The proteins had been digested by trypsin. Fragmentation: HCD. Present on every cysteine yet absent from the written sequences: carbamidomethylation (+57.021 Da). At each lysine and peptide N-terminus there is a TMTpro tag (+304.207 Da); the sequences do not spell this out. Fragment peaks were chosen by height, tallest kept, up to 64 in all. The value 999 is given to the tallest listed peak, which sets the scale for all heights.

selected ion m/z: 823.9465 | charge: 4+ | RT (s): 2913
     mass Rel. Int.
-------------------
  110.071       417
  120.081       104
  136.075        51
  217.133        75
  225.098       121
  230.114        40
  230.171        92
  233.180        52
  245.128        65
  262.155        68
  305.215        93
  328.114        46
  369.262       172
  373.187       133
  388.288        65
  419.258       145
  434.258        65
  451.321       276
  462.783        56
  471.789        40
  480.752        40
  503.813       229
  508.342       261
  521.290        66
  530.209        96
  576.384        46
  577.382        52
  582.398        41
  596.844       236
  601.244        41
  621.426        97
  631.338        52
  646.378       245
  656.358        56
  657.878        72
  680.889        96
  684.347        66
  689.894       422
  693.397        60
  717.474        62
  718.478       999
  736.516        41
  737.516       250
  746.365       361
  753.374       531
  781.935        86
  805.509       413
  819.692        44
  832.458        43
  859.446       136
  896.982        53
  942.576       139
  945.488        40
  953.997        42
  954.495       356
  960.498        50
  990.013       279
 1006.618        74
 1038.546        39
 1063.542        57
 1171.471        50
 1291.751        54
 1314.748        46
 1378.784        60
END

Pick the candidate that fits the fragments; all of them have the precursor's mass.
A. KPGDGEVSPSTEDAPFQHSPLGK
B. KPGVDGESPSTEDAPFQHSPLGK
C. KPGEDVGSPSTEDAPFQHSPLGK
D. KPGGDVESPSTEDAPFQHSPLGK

Answer A: KPGDGEVSPSTEDAPFQHSPLGK.

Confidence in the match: 99%
Ion assignments: 110.071 [H immonium]; 120.081 [F immonium]; 217.133 [internal PF-CO]; 225.098 [internal HS]; 245.128 [internal PF]; 305.215 [intact tag]; 369.262 [b1++]; 373.187 [internal PFQ]; 451.321 [y1]; 462.783 [y6-H2O++]; 471.789 [y6++]; 503.813 [b4++]; 508.342 [y2]; 530.209 [internal PSTED]; 596.844 [b6++]; 601.244 [internal PSTEDA]; 621.426 [y3]; 646.378 [b7++]; 657.878 [y9++]; 680.889 [b8-H2O++]; 689.894 [b8++]; 693.397 [y10++]; 718.478 [y4]; 737.516 [b1]; 781.935 [b10++]; 805.509 [y5]; 819.692 [prec-NH3++++]; 832.458 [b11++]; 896.982 [b12++]; 942.576 [y6]; 945.488 [b13-H2O++]; 954.495 [b13++]; 990.013 [b14++]; 1006.618 [b4]; 1038.546 [b15++]; 1291.751 [b7]; 1314.748 [y9]; 1378.784 [b8]